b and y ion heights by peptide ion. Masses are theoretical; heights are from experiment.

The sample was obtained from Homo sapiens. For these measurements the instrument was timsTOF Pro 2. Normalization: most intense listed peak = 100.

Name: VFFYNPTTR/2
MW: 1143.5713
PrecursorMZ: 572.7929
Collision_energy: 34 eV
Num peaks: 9
247.144 40 b2
377.214 34 y3
394.213 32 b3
474.267 89 y4
557.276 43 b4
588.310 100 y5
751.373 64 y6
898.442 60 y7
1045.510 33 y8

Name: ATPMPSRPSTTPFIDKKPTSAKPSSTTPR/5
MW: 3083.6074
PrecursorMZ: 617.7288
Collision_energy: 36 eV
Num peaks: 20
373.196 36 y7++
373.219 44 y3
437.243 59 y8++
474.267 32 y4
561.299 65 y5
566.801 100 y11++
615.328 70 y12++
648.331 88 y6
679.375 35 y13++
743.423 66 y14++
745.384 58 y7
800.936 76 y15++
857.478 57 y16++
873.479 42 y8
931.013 50 y17++
944.516 34 y9
979.539 54 y18++
1031.548 32 y10
1132.596 42 y11
1229.648 62 y12

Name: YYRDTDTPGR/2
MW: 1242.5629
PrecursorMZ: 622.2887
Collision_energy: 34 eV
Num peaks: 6
430.241 35 y4
483.235 84 b3
761.342 70 y7
814.337 100 b6
915.384 11 b7
1069.458 53 b9

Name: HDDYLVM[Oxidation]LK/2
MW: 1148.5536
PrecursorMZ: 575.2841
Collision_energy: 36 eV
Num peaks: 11
253.093 51 b2
368.120 17 b3
407.232 49 y3
506.301 39 y4
531.183 21 b4
644.267 56 b5
743.336 100 b6
782.448 26 y6
890.371 52 b7
897.475 33 y7
1012.502 26 y8